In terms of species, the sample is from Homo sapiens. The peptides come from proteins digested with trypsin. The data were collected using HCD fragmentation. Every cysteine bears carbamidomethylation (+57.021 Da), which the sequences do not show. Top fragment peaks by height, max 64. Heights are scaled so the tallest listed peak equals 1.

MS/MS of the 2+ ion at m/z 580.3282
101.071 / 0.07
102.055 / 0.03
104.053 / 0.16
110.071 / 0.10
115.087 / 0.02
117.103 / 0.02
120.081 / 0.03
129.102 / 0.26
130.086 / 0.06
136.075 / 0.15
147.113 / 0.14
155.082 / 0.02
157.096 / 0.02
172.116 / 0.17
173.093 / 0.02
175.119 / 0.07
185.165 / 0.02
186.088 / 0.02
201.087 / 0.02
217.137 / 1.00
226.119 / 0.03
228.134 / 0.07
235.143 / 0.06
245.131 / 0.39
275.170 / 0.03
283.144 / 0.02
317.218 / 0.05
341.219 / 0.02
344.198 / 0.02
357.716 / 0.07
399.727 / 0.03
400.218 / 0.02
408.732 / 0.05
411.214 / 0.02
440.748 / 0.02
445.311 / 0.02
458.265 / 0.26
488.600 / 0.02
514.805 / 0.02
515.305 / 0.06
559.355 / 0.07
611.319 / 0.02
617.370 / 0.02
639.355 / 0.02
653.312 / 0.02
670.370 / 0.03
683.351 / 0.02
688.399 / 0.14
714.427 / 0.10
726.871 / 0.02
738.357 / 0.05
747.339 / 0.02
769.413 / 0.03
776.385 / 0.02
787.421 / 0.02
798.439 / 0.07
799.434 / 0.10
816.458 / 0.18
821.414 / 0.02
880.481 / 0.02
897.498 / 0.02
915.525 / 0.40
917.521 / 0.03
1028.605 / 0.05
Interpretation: MIVQENKGLK
P(correct): 99%
Runners-up: -
Modified residues: none; Formula: C50H90N14O15S; Theoretical neutral mass: 1158.6431 Da; Precursor error: -1.1 ppm; Matched intensity: 72%; Stretches of unproven order: G8-L9
Peak annotations:
101.071 / 0.07 = Imm-Q
102.055 / 0.03 = Imm-E
104.053 / 0.16 = Imm-M
110.071 / 0.10 = unknown
115.087 / 0.02 = unknown
117.103 / 0.02 = unknown
120.081 / 0.03 = unknown
129.102 / 0.26 = y1-H2O
130.086 / 0.06 = y1-NH3
136.075 / 0.15 = unknown
147.113 / 0.14 = y1
155.082 / 0.02 = unknown
157.096 / 0.02 = unknown
172.116 / 0.17 = unknown
173.093 / 0.02 = unknown
175.119 / 0.07 = unknown
185.165 / 0.02 = unknown
186.088 / 0.02 = unknown
201.087 / 0.02 = unknown
217.137 / 1.00 = a2
226.119 / 0.03 = unknown
228.134 / 0.07 = int VQ
235.143 / 0.06 = unknown
245.131 / 0.39 = b2
275.170 / 0.03 = unknown
283.144 / 0.02 = unknown
317.218 / 0.05 = y3
341.219 / 0.02 = int IVQ
344.198 / 0.02 = b3
357.716 / 0.07 = unknown
399.727 / 0.03 = y7-H2O^2
400.218 / 0.02 = y7-NH3^2
408.732 / 0.05 = y7^2
411.214 / 0.02 = unknown
440.748 / 0.02 = unknown
445.311 / 0.02 = y4
458.265 / 0.26 = y8^2
488.600 / 0.02 = unknown
514.805 / 0.02 = y9^2
515.305 / 0.06 = unknown
559.355 / 0.07 = y5
611.319 / 0.02 = unknown
617.370 / 0.02 = unknown
639.355 / 0.02 = unknown
653.312 / 0.02 = unknown
670.370 / 0.03 = unknown
683.351 / 0.02 = unknown
688.399 / 0.14 = y6
714.427 / 0.10 = unknown
726.871 / 0.02 = unknown
738.357 / 0.05 = unknown
747.339 / 0.02 = unknown
769.413 / 0.03 = unknown
776.385 / 0.02 = unknown
787.421 / 0.02 = unknown
798.439 / 0.07 = y7-H2O
799.434 / 0.10 = y7-NH3
816.458 / 0.18 = y7
821.414 / 0.02 = unknown
880.481 / 0.02 = unknown
897.498 / 0.02 = unknown
915.525 / 0.40 = y8
917.521 / 0.03 = unknown
1028.605 / 0.05 = y9